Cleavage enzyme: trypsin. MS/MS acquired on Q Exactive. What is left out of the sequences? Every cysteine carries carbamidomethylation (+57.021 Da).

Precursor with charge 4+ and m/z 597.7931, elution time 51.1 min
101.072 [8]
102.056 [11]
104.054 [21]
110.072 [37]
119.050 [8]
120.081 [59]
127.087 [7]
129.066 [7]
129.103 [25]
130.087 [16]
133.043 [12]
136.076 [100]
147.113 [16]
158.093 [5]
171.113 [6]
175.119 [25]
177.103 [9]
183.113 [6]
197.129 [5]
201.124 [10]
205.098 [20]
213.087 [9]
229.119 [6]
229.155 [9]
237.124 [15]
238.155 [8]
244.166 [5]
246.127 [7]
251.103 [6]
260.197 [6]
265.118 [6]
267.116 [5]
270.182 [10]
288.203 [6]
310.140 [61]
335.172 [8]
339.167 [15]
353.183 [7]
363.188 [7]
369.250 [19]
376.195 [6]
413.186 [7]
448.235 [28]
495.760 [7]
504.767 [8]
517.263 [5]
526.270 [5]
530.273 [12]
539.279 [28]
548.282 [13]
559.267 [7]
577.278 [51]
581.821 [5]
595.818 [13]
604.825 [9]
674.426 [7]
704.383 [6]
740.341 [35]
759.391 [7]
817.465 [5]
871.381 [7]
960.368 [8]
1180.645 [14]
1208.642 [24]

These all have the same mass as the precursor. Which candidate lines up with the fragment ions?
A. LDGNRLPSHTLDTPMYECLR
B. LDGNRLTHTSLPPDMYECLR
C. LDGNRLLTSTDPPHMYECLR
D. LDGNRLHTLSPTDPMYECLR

B - LDGNRLTHTSLPPDMYECLR.

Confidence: 0.99
Assignments:
E immonium	102.056
M immonium	104.054
H immonium	110.072
C(cam) immonium	133.043
Y immonium	136.076
y1-NH3	158.093
y1	175.119
a2	201.124
internal PD	213.087
b2	229.119
y2	288.203
internal PPD	310.140
y3	448.235
b9-H2O(2+)	495.760
b9(2+)	504.767
b10-H2O(2+)	539.279
b10(2+)	548.282
y4-H2O	559.267
y4	577.278
b11-H2O(2+)	595.818
b11(2+)	604.825
y5	740.341
b14(2+)	759.391
y6	871.381
a11	1180.645
b11	1208.642